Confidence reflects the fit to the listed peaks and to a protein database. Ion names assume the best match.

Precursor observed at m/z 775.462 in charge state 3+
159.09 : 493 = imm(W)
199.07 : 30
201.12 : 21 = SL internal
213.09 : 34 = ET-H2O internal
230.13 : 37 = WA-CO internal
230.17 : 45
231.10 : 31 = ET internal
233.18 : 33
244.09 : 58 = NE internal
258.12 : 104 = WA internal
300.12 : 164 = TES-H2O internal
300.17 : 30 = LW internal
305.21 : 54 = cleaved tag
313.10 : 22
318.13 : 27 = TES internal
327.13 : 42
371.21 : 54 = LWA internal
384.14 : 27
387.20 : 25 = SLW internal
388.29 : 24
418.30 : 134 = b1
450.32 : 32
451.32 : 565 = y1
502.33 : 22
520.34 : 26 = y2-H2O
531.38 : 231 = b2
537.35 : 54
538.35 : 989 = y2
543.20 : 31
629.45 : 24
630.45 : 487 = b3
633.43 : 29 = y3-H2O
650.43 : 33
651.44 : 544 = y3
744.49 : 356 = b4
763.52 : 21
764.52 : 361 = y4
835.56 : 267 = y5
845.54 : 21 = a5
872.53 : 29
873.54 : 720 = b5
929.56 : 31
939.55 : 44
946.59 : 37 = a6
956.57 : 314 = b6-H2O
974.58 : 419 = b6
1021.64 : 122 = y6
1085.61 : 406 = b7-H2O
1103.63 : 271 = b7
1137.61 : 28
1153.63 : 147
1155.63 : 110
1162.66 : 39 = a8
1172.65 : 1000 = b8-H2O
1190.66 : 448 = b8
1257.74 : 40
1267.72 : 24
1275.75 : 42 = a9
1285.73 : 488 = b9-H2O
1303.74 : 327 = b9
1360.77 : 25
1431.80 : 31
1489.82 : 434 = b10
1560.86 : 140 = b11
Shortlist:
* [TMTpro]-ILVNETESLWALLSK[TMTpro]	firm, 99%
Mods: a TMTpro tag on the N-terminus and a TMTpro tag on K15
Theoretical neutral mass: 2323.3648 Da
Cleavages seen: 14 of 14
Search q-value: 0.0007
Measured neutral mass: 2323.364 Da
Termini: one end was not made by the enzyme

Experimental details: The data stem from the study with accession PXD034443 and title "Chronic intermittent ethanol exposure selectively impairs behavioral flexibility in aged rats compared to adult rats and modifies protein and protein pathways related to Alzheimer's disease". In terms of species, the sample is from Rattus norvegicus. Recorded for this sample: material: hippocampus; time: aged (70 weeks old at start); tmt mix: ethanol gavage and water gavage rats; fraction: 18. The digest was prepared with trypsin. Acquisition was done on Q Exactive HF.